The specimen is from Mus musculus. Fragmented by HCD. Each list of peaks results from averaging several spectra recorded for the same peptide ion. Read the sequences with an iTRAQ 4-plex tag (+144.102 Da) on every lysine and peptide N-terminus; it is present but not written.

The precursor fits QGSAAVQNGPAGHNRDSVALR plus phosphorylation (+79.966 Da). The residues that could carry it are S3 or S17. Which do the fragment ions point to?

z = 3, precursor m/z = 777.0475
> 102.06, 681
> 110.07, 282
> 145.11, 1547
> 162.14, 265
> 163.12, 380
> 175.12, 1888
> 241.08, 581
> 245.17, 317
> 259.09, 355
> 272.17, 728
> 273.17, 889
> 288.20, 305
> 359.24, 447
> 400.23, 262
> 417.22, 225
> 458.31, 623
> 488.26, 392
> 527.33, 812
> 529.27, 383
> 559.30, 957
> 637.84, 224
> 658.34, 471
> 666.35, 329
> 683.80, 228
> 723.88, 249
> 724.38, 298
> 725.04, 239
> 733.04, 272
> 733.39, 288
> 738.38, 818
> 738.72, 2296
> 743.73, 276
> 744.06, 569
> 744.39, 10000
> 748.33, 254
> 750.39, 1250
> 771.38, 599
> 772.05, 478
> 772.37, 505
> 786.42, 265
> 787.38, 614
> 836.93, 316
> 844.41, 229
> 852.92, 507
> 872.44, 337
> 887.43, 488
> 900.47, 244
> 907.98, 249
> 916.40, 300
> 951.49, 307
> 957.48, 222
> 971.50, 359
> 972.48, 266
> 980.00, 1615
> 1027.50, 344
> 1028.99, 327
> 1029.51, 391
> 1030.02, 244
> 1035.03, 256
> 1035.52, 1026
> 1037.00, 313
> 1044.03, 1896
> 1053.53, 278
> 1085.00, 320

S17 fits b5 at 559.30, y14++ at 772.37 and b16++ at 852.92; the alternative, S3, fails to. The modification is on S17: QGSAAVQNGPAGHNRDS[+79.9663]VALR.

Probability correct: 0.99
Ions assigned: y1 (175.12); y2 (288.20); y3 (359.24); y4 (458.31); y14++ (772.37); y20++ (1028.99); b1 (273.17); b3 (417.22); b4 (488.26); b5 (559.30); b7 (786.42); b8 (900.47); b9 (957.48); b16++ (852.92); y5-H3PO4 (527.33); y12-H3PO4++ (637.84); y13-H3PO4++ (666.35); y16-H3PO4++ (836.93); y18-H3PO4++ (907.98); y19-H3PO4++ (951.49); y20-H3PO4++ (980.00); b16-NH3++ (844.41); b17-H3PO4++ (887.43); b19-H3PO4++ (972.48); a1 (245.17); precursor-H3PO4+++ (744.39); precursor-NH3+++ (771.38); immonium H (110.07); cleaved tag (145.11); y20++ isotope (1029.51); y20++ 2nd isotope (1030.02)